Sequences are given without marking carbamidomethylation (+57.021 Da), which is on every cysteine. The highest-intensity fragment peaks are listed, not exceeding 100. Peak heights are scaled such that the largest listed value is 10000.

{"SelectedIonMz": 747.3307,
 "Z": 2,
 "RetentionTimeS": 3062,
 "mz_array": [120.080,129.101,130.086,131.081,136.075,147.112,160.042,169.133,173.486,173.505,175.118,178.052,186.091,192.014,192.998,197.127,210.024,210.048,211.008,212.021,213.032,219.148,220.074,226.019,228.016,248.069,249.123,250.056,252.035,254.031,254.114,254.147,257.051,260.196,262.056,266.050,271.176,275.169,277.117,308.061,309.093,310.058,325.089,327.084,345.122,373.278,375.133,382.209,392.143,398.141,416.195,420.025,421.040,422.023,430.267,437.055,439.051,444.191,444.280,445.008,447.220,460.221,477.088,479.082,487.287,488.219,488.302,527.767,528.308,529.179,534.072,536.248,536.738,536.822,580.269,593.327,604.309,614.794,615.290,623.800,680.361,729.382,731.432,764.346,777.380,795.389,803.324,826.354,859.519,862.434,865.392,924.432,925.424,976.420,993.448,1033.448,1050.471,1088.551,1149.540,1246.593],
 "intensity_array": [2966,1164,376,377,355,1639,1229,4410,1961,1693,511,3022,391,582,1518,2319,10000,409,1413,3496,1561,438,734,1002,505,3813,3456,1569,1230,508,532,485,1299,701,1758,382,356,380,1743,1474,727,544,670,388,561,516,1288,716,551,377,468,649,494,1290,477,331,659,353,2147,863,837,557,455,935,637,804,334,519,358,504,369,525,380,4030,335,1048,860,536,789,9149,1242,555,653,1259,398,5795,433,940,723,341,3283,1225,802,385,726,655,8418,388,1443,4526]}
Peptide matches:
1) SCPVGQTCCPSLK: firm, 99%
Modifications: only the fixed ones
Mass error: -0.3 ppm
Explained intensity: 34%
Protein match: Progranulin (Grn, P28798)
Protein positions: 447-459
Taxon: Mus musculus
Stretches of unproven order: S1-C2, P10-S11
Matched peaks:
* 623.800 = y11²⁺
* 1050.471 = y9
* 1246.593 = y11
* 248.069 = b2
* 865.392 = y7
* 444.280 = y4
* 147.112 = y1
* 1149.540 = y10
* 764.346 = y6
* 129.101 = y1-H2O
* 604.309 = y5
* 488.219 = y8-H2O²⁺
* 615.290 = y11-NH3²⁺
* 220.074 = a2
* 993.448 = y8
* 382.209 = int(PVGQ)
* 260.196 = y2
* 1033.448 = y9-NH3
* 345.122 = b3
* 614.794 = y11-H2O²⁺
* 254.147 = int(PVG)
* 416.195 = a4
* 976.420 = y8-NH3
* 130.086 = y1-NH3
* 444.191 = b4

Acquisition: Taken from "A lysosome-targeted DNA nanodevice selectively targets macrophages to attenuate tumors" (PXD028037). Origin (species): Mus musculus. The protease here was trypsin. Fragmentation by HCD; spectra measured on Orbitrap Fusion Lumos.